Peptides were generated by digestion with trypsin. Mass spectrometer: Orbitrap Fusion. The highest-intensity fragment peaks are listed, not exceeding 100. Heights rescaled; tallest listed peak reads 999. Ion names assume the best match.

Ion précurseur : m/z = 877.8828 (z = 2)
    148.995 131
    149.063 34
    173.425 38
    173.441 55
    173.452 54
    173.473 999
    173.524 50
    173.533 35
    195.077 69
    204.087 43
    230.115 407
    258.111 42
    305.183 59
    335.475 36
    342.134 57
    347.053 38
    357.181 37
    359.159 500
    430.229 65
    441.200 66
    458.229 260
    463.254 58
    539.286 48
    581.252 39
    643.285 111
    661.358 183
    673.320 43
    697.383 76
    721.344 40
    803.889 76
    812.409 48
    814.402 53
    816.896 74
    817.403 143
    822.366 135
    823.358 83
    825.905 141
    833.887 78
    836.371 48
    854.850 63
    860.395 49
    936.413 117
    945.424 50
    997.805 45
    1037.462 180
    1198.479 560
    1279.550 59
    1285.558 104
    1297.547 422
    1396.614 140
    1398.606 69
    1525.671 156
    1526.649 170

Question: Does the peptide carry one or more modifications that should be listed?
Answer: Yes. Present: carboxymethylation on C6 and carboxymethylation on C9.

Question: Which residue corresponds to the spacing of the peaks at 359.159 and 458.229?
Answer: Gap 99.070: valine (V), residue mass 99.068.

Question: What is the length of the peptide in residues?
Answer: A total of 16 residues.

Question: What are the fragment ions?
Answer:
ion	m/z
y3+	305.183
y5+	463.254
y7+	661.358
y8+	822.366
y9+	936.413
y10+	1037.462
y11+	1198.479
y12+	1297.547
y13+	1396.614
y14+	1525.671
b2+	230.115
b3+	359.159
b4+	458.229
y12-H2O+	1279.550
b3-NH3+	342.134
b4-NH3+	441.200
b5-H2O+	539.286
a4+	430.229
QE internal	258.111
QEV internal	357.181

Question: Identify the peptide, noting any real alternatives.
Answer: TQEVVC[Carboxymethyl]TNC[Carboxymethyl]PTGTTGK
Estimated confidence: 0.99

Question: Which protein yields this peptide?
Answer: Laminin subunit gamma-1 (A0A8D1DTR8), residues 786 to 801; number of other genes with the same peptide: 3.